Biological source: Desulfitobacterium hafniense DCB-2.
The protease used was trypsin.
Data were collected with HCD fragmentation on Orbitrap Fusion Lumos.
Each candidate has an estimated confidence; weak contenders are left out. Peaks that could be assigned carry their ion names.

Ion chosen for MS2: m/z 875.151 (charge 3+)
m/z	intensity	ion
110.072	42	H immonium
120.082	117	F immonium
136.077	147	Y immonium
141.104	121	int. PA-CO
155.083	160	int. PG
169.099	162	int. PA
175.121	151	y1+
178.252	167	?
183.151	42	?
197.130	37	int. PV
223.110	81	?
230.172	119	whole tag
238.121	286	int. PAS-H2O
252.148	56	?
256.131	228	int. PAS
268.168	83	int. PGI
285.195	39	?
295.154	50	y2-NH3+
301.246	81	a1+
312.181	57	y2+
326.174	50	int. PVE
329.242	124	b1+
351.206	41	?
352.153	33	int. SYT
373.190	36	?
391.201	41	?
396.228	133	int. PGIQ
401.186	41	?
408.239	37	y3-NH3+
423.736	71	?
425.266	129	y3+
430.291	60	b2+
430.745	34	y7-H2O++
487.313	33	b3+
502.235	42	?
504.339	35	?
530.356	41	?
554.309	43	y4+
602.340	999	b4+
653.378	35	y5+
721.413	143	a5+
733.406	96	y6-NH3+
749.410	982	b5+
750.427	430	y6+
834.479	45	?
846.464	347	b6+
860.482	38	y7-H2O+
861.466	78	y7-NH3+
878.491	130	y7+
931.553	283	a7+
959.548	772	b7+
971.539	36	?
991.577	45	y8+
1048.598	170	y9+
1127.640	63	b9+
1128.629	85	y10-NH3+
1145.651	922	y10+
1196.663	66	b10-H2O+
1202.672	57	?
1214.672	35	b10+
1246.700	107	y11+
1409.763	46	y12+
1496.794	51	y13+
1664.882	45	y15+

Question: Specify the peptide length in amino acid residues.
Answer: Number of residues: 22.

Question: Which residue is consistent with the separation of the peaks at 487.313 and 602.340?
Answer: Peak-to-peak difference 115.027; matches aspartate (D), residue mass 115.027.

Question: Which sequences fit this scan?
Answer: (+229.16)-VTGDFPLPASYTPGIQPVELHR, firm, 99%